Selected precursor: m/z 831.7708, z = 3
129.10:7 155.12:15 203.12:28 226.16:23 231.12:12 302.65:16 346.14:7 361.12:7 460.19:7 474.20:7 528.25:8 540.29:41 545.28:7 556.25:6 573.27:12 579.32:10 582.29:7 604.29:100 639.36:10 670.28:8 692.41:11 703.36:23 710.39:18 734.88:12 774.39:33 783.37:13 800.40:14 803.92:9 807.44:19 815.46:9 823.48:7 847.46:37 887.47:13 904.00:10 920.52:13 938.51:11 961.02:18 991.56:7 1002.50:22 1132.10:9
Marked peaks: 604.29 -> y5+, 302.65 -> y5++, 703.36 -> y6+ +V, 774.39 -> y7+ +A, 887.47 -> y8+ +I, 1002.50 -> y9+ +D, 734.88 -> y13++, 847.46 -> y15++ +PK, 904.00 -> y16++ +L, 961.02 -> y17++ +N, 1132.10 -> y20++ +DNL, 231.12 -> b2+ +VM, 346.14 -> b3+ +D, 460.19 -> b4+ +N, 573.27 -> b5+ +L, 800.40 -> b7+ +NL, 803.92 -> b14++, 540.29 -> y5-CH4SO+, 639.36 -> y6-CH4SO+, 710.39 -> y7-CH4SO+, 823.48 -> y8-CH4SO+, 938.51 -> y9-CH4SO+, 815.46 -> y15-CH4SO++, 556.25 -> b5-NH3+, 670.28 -> b6-NH3+, 783.37 -> b7-NH3+, 203.12 -> a2+, 545.28 -> a5+, 226.16 -> int. PK, 361.12 -> int. MDN, 474.20 -> int. MDNL, 579.32 -> int. PKPQQ, 582.29 -> int. PQQID, 692.41 -> int. PKPQQI
Proposed sequence: VMDNLNLPKPQQIDIAVPANM[Oxidation]R, probability 0.99
Molecular formula: C107H181N31O33S2
Share of listed intensity explained: 89%
Bonds covered: 12 of 21
From protein: Persulfide dioxygenase ETHE1, mitochondrial (Ethe1, Q9DCM0)
Position in protein: 225-246
Taxon: Mus musculus
Neutral mass: 2492.291 Da

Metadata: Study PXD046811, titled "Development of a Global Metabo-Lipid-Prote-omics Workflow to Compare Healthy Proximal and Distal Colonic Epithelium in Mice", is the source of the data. The biological material was derived from Mus musculus. Proximal and distal colonic epithelium of healthy wild-type mice were compared using a combined metabolomics, lipidomics and proteomics workflow. Each colon region was sampled from four mice in three biopsies each. The proteomics data are label-free. Recorded for this sample: genotype: wild type; health: healthy. Digestion enzyme: trypsin. The instrument was Q Exactive HF-X, and the fragmentation method was HCD.